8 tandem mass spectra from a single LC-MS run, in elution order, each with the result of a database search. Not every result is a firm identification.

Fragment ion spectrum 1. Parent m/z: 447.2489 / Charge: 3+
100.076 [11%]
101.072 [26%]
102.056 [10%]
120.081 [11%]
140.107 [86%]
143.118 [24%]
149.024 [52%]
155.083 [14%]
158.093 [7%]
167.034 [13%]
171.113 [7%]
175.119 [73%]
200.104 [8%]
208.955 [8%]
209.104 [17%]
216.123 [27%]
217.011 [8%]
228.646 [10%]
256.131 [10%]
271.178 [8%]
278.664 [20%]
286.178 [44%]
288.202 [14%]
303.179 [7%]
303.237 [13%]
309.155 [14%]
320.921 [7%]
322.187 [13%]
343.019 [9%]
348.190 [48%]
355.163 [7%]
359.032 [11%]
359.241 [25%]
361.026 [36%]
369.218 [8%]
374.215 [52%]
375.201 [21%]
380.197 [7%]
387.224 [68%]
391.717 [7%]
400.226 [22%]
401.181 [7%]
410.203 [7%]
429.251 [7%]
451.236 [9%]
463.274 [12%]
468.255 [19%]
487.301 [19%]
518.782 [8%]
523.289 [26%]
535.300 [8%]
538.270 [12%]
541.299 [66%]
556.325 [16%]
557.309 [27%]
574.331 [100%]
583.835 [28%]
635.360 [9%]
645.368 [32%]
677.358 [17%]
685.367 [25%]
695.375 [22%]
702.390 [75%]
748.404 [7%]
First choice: TK(prop)TPGPGAQSALR
Probability correct: 0.75
Other possibilities: n/a
Annotation: 574.331 is y5; 702.390 is y7; 175.119 is y1; 387.224 is b3; 541.299 is b5; 348.190 is b7++; 286.178 is b2; 645.368 is y6; 557.309 is y5-NH3; 523.289 is b5-H2O; 101.072 is imm(Q); 359.241 is y3; 685.367 is y7-NH3; 695.375 is b7; 400.226 is y8++; 278.664 is y5-H2O++; 468.255 is y10-H2O++; 677.358 is b7-H2O; 556.325 is y5-H2O; 288.202 is y2; 309.155 is int(PGPG); 155.083 is int(PG); 256.131 is int(TPG); 200.104 is int(AQ); 369.218 is b3-H2O; 271.178 is y2-NH3; 518.782 is y11-H2O++; 391.717 is y8-NH3++; 158.093 is y1-NH3; 748.404 is b8-H2O; 429.251 is y4-NH3

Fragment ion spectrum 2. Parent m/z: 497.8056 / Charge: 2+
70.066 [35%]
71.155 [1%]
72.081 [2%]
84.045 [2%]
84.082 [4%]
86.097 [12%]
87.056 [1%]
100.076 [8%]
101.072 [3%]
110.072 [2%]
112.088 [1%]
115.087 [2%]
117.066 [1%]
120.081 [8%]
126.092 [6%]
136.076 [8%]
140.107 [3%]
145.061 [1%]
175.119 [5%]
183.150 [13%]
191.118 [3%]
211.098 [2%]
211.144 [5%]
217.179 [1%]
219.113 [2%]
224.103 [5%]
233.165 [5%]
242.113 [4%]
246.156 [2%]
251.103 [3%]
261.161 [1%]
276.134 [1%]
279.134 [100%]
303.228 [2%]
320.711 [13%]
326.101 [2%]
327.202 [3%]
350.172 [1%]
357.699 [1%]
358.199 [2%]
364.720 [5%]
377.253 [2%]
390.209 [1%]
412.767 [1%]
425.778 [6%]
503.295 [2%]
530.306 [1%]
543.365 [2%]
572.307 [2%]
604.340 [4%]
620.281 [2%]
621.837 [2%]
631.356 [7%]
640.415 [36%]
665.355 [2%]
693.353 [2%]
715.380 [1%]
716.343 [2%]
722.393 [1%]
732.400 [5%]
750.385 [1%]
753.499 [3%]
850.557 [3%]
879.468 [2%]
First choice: GSPLPK(prop)K(prop)R
Probability correct: 0.90
Other possibilities: n/a
Annotation: 640.415 is y4; 70.066 is imm(P); 320.711 is y4++; 86.097 is imm(L/I); 425.778 is y6++; 224.103 is b3-H2O; 175.119 is y1; 242.113 is b3; 753.499 is y5; 850.557 is y6; 543.365 is y3; 377.253 is y5++; 117.066 is a2; 112.088 is imm(R-NH3); 145.061 is b2

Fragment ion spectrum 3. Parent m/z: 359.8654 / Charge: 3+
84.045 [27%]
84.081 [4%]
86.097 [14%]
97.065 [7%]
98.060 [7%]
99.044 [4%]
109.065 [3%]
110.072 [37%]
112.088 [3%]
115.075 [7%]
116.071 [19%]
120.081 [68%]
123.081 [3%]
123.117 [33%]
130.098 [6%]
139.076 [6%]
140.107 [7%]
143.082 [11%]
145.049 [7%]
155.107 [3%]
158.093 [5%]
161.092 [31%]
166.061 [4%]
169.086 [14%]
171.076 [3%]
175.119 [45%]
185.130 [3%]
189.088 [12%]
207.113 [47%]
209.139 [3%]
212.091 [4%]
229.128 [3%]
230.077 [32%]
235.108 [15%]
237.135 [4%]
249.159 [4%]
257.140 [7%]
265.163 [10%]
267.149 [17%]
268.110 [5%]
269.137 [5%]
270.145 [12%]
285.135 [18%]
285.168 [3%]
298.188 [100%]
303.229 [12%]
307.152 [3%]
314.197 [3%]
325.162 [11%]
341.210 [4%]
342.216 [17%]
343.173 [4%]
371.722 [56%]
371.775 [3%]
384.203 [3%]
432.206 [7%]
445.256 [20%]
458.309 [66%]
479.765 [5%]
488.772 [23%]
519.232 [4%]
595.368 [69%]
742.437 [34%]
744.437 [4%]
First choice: TSFFHVK(prop)R
Probability correct: 0.90
Other possibilities: n/a
Annotation: 298.188 is y4++; 595.368 is y4; 120.081 is imm(F); 458.309 is y3; 371.722 is y5++; 207.113 is int(SF-CO); 175.119 is y1; 110.072 is imm(H); 742.437 is y5; 161.092 is a2; 488.772 is y7++; 445.256 is y6++; 285.135 is int(FH); 342.216 is y2-NH3; 235.108 is int(SF); 189.088 is b2; 432.206 is int(FFH); 257.140 is int(FH-CO); 158.093 is y1-NH3; 479.765 is y7-H2O++; 519.232 is int(SFFH); 237.135 is int(HV); 384.203 is int(FHV); 209.139 is int(HV-CO); 171.076 is b2-H2O; 112.088 is imm(R-NH3)

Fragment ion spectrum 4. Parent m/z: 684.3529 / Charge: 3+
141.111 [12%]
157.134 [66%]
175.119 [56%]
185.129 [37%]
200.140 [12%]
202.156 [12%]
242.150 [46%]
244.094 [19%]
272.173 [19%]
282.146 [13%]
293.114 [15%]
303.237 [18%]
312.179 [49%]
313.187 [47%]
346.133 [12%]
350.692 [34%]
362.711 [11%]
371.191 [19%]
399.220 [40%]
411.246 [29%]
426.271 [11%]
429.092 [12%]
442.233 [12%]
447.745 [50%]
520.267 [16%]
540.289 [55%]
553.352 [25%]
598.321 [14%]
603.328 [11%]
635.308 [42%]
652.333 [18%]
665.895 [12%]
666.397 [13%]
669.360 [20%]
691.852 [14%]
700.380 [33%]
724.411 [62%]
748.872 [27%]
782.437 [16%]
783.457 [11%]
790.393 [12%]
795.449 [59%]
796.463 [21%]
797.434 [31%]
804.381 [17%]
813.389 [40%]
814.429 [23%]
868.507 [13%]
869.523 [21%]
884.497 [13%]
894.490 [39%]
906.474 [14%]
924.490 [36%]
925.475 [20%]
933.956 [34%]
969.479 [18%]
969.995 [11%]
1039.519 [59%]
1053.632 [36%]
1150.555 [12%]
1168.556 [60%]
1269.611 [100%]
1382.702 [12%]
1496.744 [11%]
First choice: LAGK(prop)ENITEDEAK(prop)EVHR
Probability correct: 0.90
Other possibilities: n/a
Annotation: 1269.611 is y10; 157.134 is a2; 724.411 is y5; 1168.556 is y9; 795.449 is y6; 1039.519 is y8; 175.119 is y1; 540.289 is y4; 312.179 is y2; 313.187 is int(AGK(prop)); 242.150 is b3; 635.308 is y10++; 813.389 is y13++; 185.129 is b2; 924.490 is y7; 933.956 is y15++; 411.246 is y3; 748.872 is y12++; 669.360 is b6; 371.191 is int(GK(prop)E); 244.094 is int(EN); 652.333 is b6-NH3; 969.479 is y16++; 804.381 is y13-H2O++; 782.437 is b7; 520.267 is y8++; 691.852 is y11++; 906.474 is y7-H2O; 1382.702 is y11; 442.233 is int(AGK(prop)E); 1150.555 is y9-H2O; 426.271 is b4; 362.711 is y5++; 1496.744 is y12

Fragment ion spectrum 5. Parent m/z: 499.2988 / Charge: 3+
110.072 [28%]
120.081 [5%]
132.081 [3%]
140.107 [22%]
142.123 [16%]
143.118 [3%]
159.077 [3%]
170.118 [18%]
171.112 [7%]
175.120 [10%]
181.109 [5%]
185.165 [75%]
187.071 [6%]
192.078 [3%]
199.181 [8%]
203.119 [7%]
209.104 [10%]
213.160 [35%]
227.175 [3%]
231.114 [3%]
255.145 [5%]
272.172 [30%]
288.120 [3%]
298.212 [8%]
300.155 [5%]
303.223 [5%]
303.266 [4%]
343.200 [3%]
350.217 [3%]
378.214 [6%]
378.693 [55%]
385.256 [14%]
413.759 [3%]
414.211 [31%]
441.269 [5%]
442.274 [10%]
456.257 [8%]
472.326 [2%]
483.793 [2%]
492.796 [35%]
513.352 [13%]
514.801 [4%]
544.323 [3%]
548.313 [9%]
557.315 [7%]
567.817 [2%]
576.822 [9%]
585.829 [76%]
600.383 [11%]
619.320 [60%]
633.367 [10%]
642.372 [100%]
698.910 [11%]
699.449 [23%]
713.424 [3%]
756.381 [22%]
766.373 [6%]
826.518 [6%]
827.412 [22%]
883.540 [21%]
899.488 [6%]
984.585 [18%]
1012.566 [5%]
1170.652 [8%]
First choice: VLLGETGK(prop)EKLPR
Probability correct: 0.85
Other possibilities: n/a
Annotation: 642.372 is y11++; 585.829 is y10++; 185.165 is a2; 213.160 is b2; 492.796 is y8++; 272.172 is y2; 883.540 is y7; 984.585 is y8; 385.256 is y3; 513.352 is y4; 698.910 is y12++; 175.120 is y1; 442.274 is y7++; 633.367 is y11-H2O++; 576.822 is y10-H2O++; 548.313 is y9-H2O++; 199.181 is int(LL-CO); 1170.652 is y10; 557.315 is y9++; 171.112 is int(LG); 826.518 is y6; 187.071 is int(GE); 255.145 is y2-NH3; 300.155 is int(LGE); 159.077 is int(TG); 413.759 is y6++; 143.118 is int(LG-CO); 288.120 is int(GET); 343.200 is int(TGK(prop)); 227.175 is int(LL); 483.793 is y8-H2O++

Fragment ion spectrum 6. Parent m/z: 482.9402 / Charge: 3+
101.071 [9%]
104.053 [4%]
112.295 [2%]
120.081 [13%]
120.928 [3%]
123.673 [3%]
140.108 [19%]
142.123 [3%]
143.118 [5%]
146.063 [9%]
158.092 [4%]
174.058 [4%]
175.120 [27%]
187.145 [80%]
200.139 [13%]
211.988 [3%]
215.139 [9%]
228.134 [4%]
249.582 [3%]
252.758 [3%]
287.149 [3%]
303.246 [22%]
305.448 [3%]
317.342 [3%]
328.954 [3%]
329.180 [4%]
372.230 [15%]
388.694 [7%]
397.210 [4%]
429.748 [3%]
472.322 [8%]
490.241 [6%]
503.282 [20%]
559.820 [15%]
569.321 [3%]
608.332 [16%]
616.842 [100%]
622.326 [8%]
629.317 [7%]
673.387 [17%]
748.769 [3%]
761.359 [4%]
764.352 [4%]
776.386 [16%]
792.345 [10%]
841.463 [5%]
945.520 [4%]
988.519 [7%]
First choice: TLNIFDRDLK(prop)R
Probability correct: 0.90
Other possibilities: n/a
Annotation: 616.842 is y9++; 187.145 is a2; 175.120 is y1; 503.282 is y7++; 673.387 is y10++; 608.332 is y9-NH3++; 559.820 is y8++; 372.230 is y5++; 120.081 is imm(F); 200.139 is int(LN-CO); 215.139 is b2; 472.322 is y3; 988.519 is y7-NH3; 841.463 is y6-NH3; 228.134 is int(LN); 158.092 is y1-NH3; 329.180 is b3; 429.748 is y6++

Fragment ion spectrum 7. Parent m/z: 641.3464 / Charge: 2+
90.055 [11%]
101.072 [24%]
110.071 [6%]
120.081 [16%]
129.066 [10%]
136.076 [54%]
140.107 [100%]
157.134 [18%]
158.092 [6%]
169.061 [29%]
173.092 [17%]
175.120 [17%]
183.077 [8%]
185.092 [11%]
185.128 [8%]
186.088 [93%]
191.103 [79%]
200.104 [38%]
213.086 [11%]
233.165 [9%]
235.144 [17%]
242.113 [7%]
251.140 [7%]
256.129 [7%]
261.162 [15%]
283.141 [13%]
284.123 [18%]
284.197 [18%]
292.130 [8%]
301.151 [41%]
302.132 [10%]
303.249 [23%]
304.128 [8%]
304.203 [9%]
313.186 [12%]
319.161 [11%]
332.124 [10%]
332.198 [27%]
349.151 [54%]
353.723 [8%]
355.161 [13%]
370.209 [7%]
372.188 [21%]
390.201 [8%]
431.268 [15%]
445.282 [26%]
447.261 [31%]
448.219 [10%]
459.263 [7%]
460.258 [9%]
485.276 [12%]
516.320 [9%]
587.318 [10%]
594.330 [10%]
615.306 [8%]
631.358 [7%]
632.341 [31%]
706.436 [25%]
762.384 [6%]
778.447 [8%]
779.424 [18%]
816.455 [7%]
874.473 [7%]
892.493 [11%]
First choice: GQYVK(prop)FLAQTA
Probability correct: 0.90
Other possibilities: n/a
Annotation: 186.088 is b2; 191.103 is y2; 349.151 is b3; 136.076 is imm(Y); 301.151 is y3-H2O; 200.104 is int(AQ); 632.341 is b5; 447.261 is int(YVK(prop)); 169.061 is b2-NH3; 332.198 is int(K(prop)F); 445.282 is int(K(prop)FL); 101.072 is imm(Q); 372.188 is y4-H2O; 284.197 is int(VK(prop)); 157.134 is int(LA-CO); 173.092 is y2-H2O; 120.081 is imm(F); 431.268 is int(VK(prop)F); 261.162 is int(FL); 485.276 is y5-H2O; 313.186 is int(LAQ); 319.161 is y3; 892.493 is b7; 90.055 is y1; 448.219 is b4; 594.330 is int(YVK(prop)F); 332.124 is b3-NH3; 302.132 is y3-NH3; 304.203 is int(K(prop)F-CO); 233.165 is int(FL-CO); 460.258 is int(FLAQ); 516.320 is int(K(prop)FLA); 390.201 is y4; 292.130 is int(QY); 185.128 is int(LA); 816.455 is y7-H2O; 762.384 is b6-NH3; 158.092 is a2

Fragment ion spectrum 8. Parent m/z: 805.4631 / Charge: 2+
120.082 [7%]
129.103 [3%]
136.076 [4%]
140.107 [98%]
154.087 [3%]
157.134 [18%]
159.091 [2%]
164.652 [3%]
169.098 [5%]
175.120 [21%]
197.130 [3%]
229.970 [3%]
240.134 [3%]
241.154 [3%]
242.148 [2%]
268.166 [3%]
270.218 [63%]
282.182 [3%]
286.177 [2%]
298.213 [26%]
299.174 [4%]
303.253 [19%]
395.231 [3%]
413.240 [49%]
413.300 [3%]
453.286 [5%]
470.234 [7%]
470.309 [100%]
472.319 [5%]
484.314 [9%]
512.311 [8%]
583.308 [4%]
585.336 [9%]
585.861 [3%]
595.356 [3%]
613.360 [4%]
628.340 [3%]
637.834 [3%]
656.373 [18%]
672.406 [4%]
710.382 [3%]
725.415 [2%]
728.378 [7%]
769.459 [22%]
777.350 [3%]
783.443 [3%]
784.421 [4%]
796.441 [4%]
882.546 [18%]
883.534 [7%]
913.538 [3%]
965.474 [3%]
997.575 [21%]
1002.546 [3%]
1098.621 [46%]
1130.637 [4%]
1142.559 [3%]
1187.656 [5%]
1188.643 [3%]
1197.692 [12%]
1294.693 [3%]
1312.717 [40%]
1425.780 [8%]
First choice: K(prop)LDVTDLLADPVVR
Probability correct: 0.90
Other possibilities: n/a
Annotation: 470.309 is y4; 270.218 is a2; 413.240 is b3; 1098.621 is y10; 1312.717 is y12; 298.213 is b2; 769.459 is y7; 997.575 is y9; 175.120 is y1; 882.546 is y8; 656.373 is y6; 157.134 is a1; 1197.692 is y11; 484.314 is a4; 585.336 is y5; 1425.780 is y13; 512.311 is b4; 728.378 is b6; 453.286 is y4-NH3; 613.360 is b5; 1294.693 is y12-H2O; 197.130 is int(PV); 710.382 is b6-H2O; 395.231 is b3-H2O; 595.356 is b5-H2O

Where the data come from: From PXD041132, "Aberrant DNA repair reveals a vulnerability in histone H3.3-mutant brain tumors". Derived from Homo sapiens. The sample: strain: U2OS; material: cells (histone gel bands from total extract). The protease here was trypsin. Spectra were acquired by HCD fragmentation; the instrument was Q Exactive HF.